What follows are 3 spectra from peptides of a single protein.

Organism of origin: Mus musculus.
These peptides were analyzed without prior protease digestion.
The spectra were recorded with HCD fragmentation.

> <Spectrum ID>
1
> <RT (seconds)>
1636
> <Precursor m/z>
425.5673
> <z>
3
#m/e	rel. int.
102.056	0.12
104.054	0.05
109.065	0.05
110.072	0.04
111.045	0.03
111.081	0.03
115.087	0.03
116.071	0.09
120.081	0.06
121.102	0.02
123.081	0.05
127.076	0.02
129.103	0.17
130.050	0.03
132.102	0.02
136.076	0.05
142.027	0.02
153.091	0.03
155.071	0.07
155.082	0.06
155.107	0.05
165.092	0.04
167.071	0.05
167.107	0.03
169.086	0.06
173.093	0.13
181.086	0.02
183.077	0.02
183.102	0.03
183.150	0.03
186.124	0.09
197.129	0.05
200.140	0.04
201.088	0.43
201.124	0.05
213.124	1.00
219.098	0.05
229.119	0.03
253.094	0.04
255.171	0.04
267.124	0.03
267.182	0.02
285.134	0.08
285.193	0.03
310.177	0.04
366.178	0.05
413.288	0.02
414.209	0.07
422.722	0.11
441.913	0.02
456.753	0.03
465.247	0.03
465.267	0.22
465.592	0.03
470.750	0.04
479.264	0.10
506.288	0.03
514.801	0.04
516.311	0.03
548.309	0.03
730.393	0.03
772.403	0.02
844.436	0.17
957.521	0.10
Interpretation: GKVKEGMNIVEA
Match probability: 99%
Matched peaks: 201.088 = y2-H2O | 844.436 = b8 | 102.056 = E immonium | 422.722 = b8++ | 479.264 = b9++ | 957.521 = b9 | 186.124 = b2 | 414.209 = b8-NH3++ | 219.098 = y2 | 104.054 = M immonium | 470.750 = b9-NH3++ | 285.193 = b3 | 730.393 = b7 | 413.288 = b4 | 267.182 = b3-H2O

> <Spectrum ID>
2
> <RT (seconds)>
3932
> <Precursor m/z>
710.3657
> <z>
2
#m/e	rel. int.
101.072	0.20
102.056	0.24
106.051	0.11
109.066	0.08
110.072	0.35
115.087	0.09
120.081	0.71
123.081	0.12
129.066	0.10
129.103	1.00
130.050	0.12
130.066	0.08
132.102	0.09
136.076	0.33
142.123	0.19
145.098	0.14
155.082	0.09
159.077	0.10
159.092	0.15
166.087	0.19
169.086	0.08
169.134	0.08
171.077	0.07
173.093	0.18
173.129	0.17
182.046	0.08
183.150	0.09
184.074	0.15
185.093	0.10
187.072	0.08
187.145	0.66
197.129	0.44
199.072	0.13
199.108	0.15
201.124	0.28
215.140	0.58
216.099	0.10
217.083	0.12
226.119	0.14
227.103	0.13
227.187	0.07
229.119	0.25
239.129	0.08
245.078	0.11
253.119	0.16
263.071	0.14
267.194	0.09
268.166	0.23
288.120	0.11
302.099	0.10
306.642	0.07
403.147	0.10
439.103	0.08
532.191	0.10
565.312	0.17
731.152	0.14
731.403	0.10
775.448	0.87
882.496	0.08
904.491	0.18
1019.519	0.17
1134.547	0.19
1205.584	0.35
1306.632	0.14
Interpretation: ITADDEPLGRVSF
Match probability: 99%
Matched peaks: 775.448 = y7 | 120.081 = F immonium | 187.145 = a2 | 215.140 = b2 | 197.129 = b2-H2O | 1205.584 = y11 | 102.056 = E immonium | 268.166 = b3-H2O | 166.087 = y1 | 1134.547 = y10 | 904.491 = y8 | 173.093 = internal-TA | 1019.519 = y9 | 565.312 = y5 | 253.119 = y2 | 199.108 = internal-EP-CO | 145.098 = internal-TA-CO | 1306.632 = y12 | 227.103 = internal-EP | 217.083 = internal-DE-CO | 288.120 = internal-TAD | 245.078 = internal-DE | 403.147 = internal-TADD | 302.099 = internal-ADD | 159.077 = internal-AD-CO | 155.082 = internal-TA-H2O | 187.072 = internal-AD

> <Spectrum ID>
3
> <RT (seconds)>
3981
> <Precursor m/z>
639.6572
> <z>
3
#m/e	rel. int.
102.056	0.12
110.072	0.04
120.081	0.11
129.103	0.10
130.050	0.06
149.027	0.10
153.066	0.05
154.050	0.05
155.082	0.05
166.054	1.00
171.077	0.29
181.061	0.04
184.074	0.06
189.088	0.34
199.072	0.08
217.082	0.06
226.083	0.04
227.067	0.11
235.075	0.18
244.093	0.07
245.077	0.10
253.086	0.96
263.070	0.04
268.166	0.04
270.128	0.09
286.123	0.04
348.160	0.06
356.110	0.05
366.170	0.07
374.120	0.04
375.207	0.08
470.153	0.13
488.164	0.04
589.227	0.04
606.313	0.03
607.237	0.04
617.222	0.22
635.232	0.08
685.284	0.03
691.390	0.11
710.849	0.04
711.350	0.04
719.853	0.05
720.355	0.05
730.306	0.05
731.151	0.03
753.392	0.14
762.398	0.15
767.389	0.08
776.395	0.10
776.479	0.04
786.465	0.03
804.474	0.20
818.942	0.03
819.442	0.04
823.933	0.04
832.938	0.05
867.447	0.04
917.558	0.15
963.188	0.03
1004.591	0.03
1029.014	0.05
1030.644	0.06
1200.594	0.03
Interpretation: EDENFILKHTGPGILSM[Oxidation]
Match probability: 99%
Matched peaks: 166.054 = y1 | 253.086 = y2 | 189.088 = y2-CH4SO | 617.222 = b5-H2O | 235.075 = y2-H2O | 470.153 = b4-H2O | 102.056 = a1 | 227.067 = b2-H2O | 120.081 = F immonium | 245.077 = b2 | 776.395 = b14++ | 635.232 = b5 | 767.389 = b14-H2O++ | 375.207 = internal-NFI | 366.170 = y3 | 244.093 = internal-EN | 348.160 = y3-H2O | 217.082 = a2 | 720.355 = b13++ isotope | 155.082 = internal-GP | 719.853 = b13++ | 356.110 = b3-H2O | 832.938 = b15++ | 730.306 = b6-H2O | 268.166 = internal-PGI | 488.164 = b4 | 867.447 = b16-H2O++ | 110.072 = H immonium | 711.350 = b13-H2O++ isotope | 823.933 = b15-H2O++ | 710.849 = b13-H2O++ | 226.083 = internal-EN-H2O | 374.120 = b3 | 607.237 = a5

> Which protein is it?
Peptidyl-prolyl cis-trans isomerase A (Ppia, P17742).

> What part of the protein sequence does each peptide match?
ITADDEPLGRVSF (10-22), EDENFILKHTGPGILSM (84-100), GKVKEGMNIVEA (130-141).

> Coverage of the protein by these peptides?
Covered residues: 42/164 (26%).